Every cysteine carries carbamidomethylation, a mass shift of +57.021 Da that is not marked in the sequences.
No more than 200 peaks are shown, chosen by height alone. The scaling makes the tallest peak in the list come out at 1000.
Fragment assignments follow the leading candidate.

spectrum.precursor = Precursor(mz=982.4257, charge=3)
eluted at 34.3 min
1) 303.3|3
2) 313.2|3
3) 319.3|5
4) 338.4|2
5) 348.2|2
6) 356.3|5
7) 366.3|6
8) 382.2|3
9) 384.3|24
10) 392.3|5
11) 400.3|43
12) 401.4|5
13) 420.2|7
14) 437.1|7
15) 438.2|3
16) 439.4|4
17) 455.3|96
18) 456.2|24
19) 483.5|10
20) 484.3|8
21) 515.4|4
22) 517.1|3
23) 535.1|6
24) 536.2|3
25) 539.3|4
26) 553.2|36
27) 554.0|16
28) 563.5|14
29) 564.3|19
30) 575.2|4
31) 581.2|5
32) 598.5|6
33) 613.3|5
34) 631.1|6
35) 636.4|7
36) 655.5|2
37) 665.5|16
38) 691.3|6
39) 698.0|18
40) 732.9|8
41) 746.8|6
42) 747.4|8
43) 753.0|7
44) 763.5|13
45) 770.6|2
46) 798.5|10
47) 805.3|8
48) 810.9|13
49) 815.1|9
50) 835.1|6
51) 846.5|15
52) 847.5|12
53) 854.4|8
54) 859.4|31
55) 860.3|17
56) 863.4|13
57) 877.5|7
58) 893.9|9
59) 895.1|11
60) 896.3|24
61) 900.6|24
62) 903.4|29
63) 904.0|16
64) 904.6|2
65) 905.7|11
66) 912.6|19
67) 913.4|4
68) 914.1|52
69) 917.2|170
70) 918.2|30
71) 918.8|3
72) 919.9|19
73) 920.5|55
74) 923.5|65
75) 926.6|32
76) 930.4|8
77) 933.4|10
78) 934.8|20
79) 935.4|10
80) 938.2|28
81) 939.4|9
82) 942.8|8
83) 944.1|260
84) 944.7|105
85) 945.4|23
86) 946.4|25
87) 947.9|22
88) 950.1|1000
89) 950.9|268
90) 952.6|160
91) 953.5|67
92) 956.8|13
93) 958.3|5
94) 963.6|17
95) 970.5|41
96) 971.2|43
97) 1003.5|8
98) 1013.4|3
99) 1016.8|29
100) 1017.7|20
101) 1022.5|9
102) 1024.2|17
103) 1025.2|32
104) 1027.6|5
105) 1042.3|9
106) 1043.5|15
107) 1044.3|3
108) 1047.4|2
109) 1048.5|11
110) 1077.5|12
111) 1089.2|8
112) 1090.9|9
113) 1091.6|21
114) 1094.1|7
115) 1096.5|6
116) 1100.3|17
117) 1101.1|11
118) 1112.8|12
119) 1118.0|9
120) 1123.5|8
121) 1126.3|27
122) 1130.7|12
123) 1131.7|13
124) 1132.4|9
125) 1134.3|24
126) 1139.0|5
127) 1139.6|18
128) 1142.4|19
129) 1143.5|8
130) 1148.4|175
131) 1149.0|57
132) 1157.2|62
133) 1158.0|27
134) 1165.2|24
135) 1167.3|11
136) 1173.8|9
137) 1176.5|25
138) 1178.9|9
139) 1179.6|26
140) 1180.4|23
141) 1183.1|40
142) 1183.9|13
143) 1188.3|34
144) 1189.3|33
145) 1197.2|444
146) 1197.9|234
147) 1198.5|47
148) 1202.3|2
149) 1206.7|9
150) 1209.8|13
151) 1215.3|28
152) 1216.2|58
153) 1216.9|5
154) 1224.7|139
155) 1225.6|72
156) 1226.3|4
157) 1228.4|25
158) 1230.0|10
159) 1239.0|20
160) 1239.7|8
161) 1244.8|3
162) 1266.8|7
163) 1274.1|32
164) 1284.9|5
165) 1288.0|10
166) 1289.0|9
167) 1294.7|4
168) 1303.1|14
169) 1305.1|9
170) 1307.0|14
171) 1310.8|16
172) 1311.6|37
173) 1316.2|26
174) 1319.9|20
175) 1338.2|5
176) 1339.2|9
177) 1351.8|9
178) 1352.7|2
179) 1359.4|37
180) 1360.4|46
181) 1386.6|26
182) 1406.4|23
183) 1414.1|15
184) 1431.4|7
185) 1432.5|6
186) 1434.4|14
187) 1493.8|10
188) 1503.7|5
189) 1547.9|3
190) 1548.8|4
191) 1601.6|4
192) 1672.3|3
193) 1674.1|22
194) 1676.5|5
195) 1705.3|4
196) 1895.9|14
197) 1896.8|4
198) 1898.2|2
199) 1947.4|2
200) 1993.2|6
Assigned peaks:
400.3: y3
401.4: y3 iso1
455.3: b5-H3PO4
456.2: b5-H3PO4 iso1
553.2: b5
554.0: b5 iso1
859.4: b16(2+)
917.2: y25-H3PO4(3+)
944.7: y16(2+)
950.1: parent-H3PO4(3+)
952.6: b18(2+)
1134.3: b22-H3PO4(2+)
1148.4: y20(2+) or y21-H3PO4(2+)
1183.1: b22(2+)
1197.2: y21(2+)
1198.5: y22-H3PO4(2+)
1224.7: b23-H3PO4(2+)
1228.4: y10
Leading candidate: VKS[Phospho]GTPPRPGSVTNMQADECTAT[Phospho]PQR (0.65); else VKSGT[Phospho]PPRPGSVTNMQADECTAT[Phospho]PQR (0.30)
The site of the modification is ambiguous.
Organism: Mus musculus | Neutral mass: 2944.255 Da

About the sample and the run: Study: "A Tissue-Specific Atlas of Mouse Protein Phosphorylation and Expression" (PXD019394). Organism: Mus musculus. Sample conditions: run type: fraction series; material: testis; extract: phosphopeptides, SCX-IMAC enrichment; fraction: 9. Digestion was done with trypsin. Measured on LTQ Orbitrap (CID). Fragment m/z values are accurate only to about 0.5.